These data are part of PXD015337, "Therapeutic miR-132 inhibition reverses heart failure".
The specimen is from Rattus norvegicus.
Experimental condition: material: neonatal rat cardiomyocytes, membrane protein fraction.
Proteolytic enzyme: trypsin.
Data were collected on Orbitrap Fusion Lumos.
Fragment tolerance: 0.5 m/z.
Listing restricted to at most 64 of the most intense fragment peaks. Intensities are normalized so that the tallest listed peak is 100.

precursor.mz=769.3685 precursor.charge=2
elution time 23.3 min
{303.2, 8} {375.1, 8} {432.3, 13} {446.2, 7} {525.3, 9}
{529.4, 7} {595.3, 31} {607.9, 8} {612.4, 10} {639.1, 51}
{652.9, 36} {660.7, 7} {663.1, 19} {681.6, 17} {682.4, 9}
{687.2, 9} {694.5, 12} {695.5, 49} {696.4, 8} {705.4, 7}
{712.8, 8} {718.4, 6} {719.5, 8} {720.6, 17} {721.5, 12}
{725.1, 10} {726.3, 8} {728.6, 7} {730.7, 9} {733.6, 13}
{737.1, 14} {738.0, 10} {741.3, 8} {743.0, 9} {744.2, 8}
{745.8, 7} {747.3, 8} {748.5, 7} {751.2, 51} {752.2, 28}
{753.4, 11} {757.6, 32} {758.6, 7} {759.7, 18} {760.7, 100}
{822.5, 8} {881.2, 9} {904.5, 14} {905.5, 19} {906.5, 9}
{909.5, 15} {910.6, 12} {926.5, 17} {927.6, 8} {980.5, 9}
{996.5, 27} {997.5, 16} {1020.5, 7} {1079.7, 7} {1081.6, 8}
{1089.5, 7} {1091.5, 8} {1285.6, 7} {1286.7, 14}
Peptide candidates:
1) QLDGQSSQVYEAGR: 99%
PTMs: none
Formula: C63H100N20O25
Calculated mass: 1536.7168 Da
Precursor mass error: +3.6 ppm
Explained intensity: 30%
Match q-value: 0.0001
Residues whose order the peaks leave open: L2-Q5, A12-R14
Annotation:
{303.2, 8}[y3] {375.1, 8}[?] {432.3, 13}[y4] {446.2, 7}[?] {525.3, 9}[b5-NH3]
{529.4, 7}[?] {595.3, 31}[y5] {607.9, 8}[?] {612.4, 10}[b6-NH3] {639.1, 51}[?]
{652.9, 36}[?] {660.7, 7}[?] {663.1, 19}[?] {681.6, 17}[?] {682.4, 9}[?]
{687.2, 9}[?] {694.5, 12}[y6] {695.5, 49}[?] {696.4, 8}[?] {705.4, 7}[y13(2+)]
{712.8, 8}[?] {718.4, 6}[?] {719.5, 8}[?] {720.6, 17}[?] {721.5, 12}[?]
{725.1, 10}[?] {726.3, 8}[?] {728.6, 7}[?] {730.7, 9}[?] {733.6, 13}[?]
{737.1, 14}[?] {738.0, 10}[?] {741.3, 8}[?] {743.0, 9}[?] {744.2, 8}[?]
{745.8, 7}[?] {747.3, 8}[?] {748.5, 7}[?] {751.2, 51}[?] {752.2, 28}[?]
{753.4, 11}[?] {757.6, 32}[?] {758.6, 7}[?] {759.7, 18}[?] {760.7, 100}[precursor-H2O(2+)]
{822.5, 8}[y7] {881.2, 9}[?] {904.5, 14}[?] {905.5, 19}[?] {906.5, 9}[?]
{909.5, 15}[y8] {910.6, 12}[?] {926.5, 17}[b9-NH3] {927.6, 8}[b9-NH3 13C] {980.5, 9}[?]
{996.5, 27}[y9] {997.5, 16}[y9 13C] {1020.5, 7}[?] {1079.7, 7}[?] {1081.6, 8}[?]
{1089.5, 7}[b10-NH3] {1091.5, 8}[?] {1285.6, 7}[?] {1286.7, 14}[?]